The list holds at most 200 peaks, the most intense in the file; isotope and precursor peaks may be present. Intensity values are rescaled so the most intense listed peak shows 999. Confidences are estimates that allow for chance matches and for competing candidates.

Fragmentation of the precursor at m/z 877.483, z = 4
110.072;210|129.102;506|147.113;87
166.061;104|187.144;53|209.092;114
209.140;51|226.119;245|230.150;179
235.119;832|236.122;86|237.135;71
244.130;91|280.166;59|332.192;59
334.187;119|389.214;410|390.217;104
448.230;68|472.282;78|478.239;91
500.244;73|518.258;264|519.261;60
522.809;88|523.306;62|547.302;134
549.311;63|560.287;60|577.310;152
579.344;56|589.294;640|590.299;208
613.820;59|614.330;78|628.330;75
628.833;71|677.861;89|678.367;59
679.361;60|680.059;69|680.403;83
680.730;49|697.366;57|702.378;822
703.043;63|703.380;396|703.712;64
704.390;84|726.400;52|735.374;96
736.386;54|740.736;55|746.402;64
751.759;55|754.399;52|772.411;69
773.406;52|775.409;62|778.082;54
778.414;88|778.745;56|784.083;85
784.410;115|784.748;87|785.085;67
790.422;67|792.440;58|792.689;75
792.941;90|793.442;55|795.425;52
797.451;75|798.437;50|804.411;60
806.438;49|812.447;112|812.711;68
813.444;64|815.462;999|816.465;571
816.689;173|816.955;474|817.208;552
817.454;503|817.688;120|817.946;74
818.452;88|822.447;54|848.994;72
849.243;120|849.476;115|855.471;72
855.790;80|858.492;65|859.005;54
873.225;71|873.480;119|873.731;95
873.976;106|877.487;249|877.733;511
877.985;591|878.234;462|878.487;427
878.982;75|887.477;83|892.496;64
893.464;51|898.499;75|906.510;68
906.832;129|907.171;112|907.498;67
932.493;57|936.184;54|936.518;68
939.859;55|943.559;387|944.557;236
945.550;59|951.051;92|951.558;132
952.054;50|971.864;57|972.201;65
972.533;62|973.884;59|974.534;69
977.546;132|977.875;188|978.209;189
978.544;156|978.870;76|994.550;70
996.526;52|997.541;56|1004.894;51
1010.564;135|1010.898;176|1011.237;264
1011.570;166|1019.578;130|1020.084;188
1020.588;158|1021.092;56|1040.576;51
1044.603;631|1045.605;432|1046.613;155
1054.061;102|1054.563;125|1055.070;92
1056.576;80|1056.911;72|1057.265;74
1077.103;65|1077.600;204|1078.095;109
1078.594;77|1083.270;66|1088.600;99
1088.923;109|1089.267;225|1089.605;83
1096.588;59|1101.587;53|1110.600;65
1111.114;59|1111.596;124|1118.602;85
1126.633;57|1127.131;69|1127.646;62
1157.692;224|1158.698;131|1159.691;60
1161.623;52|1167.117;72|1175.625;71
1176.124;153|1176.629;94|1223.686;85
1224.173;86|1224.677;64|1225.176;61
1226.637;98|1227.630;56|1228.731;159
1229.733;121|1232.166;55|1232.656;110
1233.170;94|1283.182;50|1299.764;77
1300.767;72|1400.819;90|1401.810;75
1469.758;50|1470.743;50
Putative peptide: DKPHVNVGTIGHVDHGKTTLTAAITKILAEGGGAK
Assignment confidence: confident
PTMs: none
Calculated monoisotopic mass: 3505.9005 Da
Matched intensity: 67%
Backbone bonds with an ion: 25 of 34
Organism: Homo sapiens
Interpreted peaks: [(147.11, "y1"), (332.19, "y4"), (389.21, "y5"), (518.26, "y6"), (589.29, "y7"), (702.38, "y8"), (815.46, "y9"), (943.56, "y10"), (472.28, "y10^2"), (1044.60, "y11"), (522.81, "y11^2"), (1157.69, "y12"), (579.34, "y12^2"), (1228.73, "y13"), (1299.76, "y14"), (1400.82, "y15"), (858.49, "y18^2"), (951.05, "y20^2"), (1019.58, "y21^2"), (680.06, "y21^3"), (1077.10, "y22^2"), (1126.63, "y23^2"), (1223.69, "y25^2"), (906.51, "y28^3"), (977.55, "y30^3"), (1010.56, "y31^3"), (792.44, "y32^4"), (1088.60, "y33^3"), (244.13, "b2"), (478.24, "b4"), (577.31, "b5"), (790.42, "b7"), (1118.60, "b11"), (628.33, "b12^2"), (677.86, "b13^2"), (1469.76, "b14"), (735.37, "b14^2"), (1054.06, "b20^2"), (703.04, "b20^3"), (1175.63, "b23^2"), (784.08, "b23^3"), (1232.17, "b24^2"), (855.47, "b25^3"), (129.10, "y1-18"), (500.24, "y6-18"), (797.45, "y9-18"), (798.44, "y9-17"), (226.12, "b2-18"), (560.29, "b5-17"), (772.41, "b7-18"), (1101.59, "b11-17"), (887.48, "b17-18^2"), (1167.12, "b23-17^2"), (549.31, "a5"), (873.23, "precursor-17^4"), (877.49, "precursor^4"), (209.14, "HV-28 internal"), (230.15, "KT internal"), (235.12, "PH internal"), (237.14, "HV internal"), (334.19, "PHV internal"), (448.23, "PHVN internal"), (547.30, "PHVNV internal"), (110.07, "immonium H"), (236.12, "PH internal 13C"), (390.22, "y5 13C"), (519.26, "y6 13C"), (523.31, "y11^2 13C"), (590.30, "y7 13C"), (628.83, "b12^2 13C"), (678.37, "b13^2 13C"), (703.38, "y8 13C"), (792.69, "y32^4 13C"), (792.94, "y32^4 13C2"), (816.47, "y9 13C"), (873.48, "precursor-17^4 13C"), (873.73, "precursor-17^4 13C2"), (873.98, "precursor-17^4 13C3"), (877.73, "precursor^4 13C"), (877.99, "precursor^4 13C2"), (878.23, "precursor^4 13C3"), (944.56, "y10 13C"), (951.56, "y20^2 13C"), (952.05, "y20^2 13C2"), (977.88, "y30^3 13C"), (978.21, "y30^3 13C2"), (978.54, "y30^3 13C3"), (1010.90, "y31^3 13C"), (1011.24, "y31^3 13C2"), (1011.57, "y31^3 13C3"), (1020.08, "y21^2 13C"), (1020.59, "y21^2 13C2"), (1021.09, "y21^2 13C3"), (1045.61, "y11 13C"), (1046.61, "y11 13C2"), (1054.56, "b20^2 13C"), (1055.07, "b20^2 13C2"), (1127.13, "y23^2 13C"), (1158.70, "y12 13C"), (1159.69, "y12 13C2"), (1176.12, "b23^2 13C"), (1176.63, "b23^2 13C2"), (1229.73, "y13 13C"), (1300.77, "y14 13C"), (1401.81, "y15 13C")]

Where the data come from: The specimen is from Homo sapiens. The sample was digested using trypsin. Fragmentation method: HCD.